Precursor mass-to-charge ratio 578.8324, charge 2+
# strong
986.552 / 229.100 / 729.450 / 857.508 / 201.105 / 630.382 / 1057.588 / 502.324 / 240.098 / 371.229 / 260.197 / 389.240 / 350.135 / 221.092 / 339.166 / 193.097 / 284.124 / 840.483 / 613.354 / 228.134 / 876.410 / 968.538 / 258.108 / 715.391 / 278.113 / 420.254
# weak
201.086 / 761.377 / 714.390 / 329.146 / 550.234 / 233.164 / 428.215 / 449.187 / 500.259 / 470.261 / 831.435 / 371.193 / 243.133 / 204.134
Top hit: VAEQVQIEIK
Probability correct: 0.99
PTMs: none; Calculated mass: 1155.6499 Da; Error: +0.3 ppm; Matched intensity: 61%; Cleavages seen: 8 of 9; Source protein: tRNA uridine 5-carboxymethylaminomethyl modification enzyme MnmG (mnmG, Q8KA85); Position in protein: 538-547; Observed mass: 1155.650 Da
Fragment annotation:
ion	m/z
y8	986.55
y6	729.45
y7	857.51
y5	630.38
y9	1057.59
y4	502.32
internal EQ-H2O	240.10
y3-H2O	371.23
y2	260.20
y3	389.24
y7-NH3	840.48
y5-NH3	613.35
internal QV	228.13
y8-H2O	968.54
internal EQ	258.11
y7-H2O(2+)	420.25
internal AE	201.09
internal AEQ	329.15
b4	428.22
internal VQIE	470.26
internal QIE	371.19
internal IE	243.13

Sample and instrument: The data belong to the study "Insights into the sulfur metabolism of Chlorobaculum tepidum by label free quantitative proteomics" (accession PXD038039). In terms of species, the sample is from Chlorobaculum tepidum TLS. Label-free proteomics of the green sulfur bacterium Chlorobaculum tepidum at different metabolic states: sulfur production (10 h), start (20 h) and end (40 h) of sulfur consumption after incubation. Whole cell lysates and purified extracellular sulfur globules were analysed. The sample: material: whole cell lysate; time: 20 hours post incubation. Digestion enzyme: trypsin. MS/MS fragmentation: HCD.